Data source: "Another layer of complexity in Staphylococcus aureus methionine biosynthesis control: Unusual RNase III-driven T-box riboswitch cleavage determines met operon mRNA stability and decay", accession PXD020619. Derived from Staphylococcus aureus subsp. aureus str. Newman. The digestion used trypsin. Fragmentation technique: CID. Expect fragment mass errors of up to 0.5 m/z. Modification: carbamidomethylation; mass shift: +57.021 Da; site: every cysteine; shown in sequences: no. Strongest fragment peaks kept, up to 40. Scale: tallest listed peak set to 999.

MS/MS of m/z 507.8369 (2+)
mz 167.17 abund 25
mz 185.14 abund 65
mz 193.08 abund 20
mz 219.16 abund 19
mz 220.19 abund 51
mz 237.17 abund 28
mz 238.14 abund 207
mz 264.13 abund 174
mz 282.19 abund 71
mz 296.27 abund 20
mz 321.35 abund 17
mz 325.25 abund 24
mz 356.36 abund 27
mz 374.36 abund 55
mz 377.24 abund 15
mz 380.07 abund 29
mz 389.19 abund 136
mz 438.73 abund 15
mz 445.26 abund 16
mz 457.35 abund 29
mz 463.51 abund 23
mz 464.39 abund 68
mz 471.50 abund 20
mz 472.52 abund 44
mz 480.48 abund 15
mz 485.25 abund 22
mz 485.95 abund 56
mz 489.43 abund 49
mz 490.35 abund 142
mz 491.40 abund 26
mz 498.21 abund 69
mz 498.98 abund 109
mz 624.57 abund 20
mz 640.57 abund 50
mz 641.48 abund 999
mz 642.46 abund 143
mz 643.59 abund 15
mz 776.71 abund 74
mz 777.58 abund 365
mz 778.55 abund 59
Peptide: TK(+8)K(+8)PVIFR(+10), probability 99%
Modified residues: a heavy SILAC label on K2, a heavy SILAC label on K3 and a heavy SILAC label on R8; Formula: C29[13C]18H81N5[15N]8O10; Intensity explained: 67%; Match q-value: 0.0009; Protein: Isoleucine--tRNA ligase (ileS, A6QG93); Protein positions: 400-407; Order not shown by the fragments: P4-F7
What each peak is:
ion	m/z
y1-H2O+	167.17
y1+	185.14
b2-H2O+	220.19
b2+	238.14
b3-H2O+	356.36
b3+	374.36
y6++	389.19
y7++	457.35
parent-H2O++	498.98
y5+	641.48
y5+ isotope	642.46
y6+	777.58
y6+ isotope	778.55